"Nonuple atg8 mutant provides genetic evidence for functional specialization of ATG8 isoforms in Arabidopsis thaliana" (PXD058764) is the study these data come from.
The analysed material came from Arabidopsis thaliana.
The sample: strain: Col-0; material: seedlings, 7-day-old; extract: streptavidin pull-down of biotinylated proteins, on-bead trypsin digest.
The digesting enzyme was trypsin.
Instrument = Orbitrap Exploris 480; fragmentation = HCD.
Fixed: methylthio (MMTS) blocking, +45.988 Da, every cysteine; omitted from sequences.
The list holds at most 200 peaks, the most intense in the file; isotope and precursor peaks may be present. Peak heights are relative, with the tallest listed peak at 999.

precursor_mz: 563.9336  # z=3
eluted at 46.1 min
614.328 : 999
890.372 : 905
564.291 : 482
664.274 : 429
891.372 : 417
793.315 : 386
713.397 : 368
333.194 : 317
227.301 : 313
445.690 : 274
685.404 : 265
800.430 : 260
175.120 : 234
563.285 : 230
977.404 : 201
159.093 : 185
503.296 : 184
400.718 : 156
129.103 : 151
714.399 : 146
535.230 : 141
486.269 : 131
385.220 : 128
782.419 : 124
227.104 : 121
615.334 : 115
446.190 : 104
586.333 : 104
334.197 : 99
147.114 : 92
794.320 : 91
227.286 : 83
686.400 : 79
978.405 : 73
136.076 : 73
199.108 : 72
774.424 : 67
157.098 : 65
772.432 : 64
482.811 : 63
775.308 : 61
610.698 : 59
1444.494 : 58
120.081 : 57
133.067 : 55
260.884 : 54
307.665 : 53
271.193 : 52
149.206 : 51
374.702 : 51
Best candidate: RIDTQVSPEEMNDR
How sure: 99%
Calculated mass: 1688.7788 Da
Matched intensity: 69%
Bond coverage: 9 of 13
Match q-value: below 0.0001
Residues whose order the peaks leave open: R1-D3, M11-D13
Assigned peaks:
614.328 b5
890.372 y7
664.274 y5
891.372 y7+i
793.315 y6
713.397 b6
445.690 y7^2
685.404 a6
800.430 b7
175.120 y1
977.404 y8
400.718 b7^2
714.399 b6+i
535.230 y4
486.269 b4
385.220 b3
782.419 b7-H2O
227.104 internal PE
615.334 b5+i
446.190 y7^2+i
586.333 a5
794.320 y6+i
978.405 y8+i
199.108 internal PE-CO
772.432 a7
775.308 y6-H2O
307.665 b5^2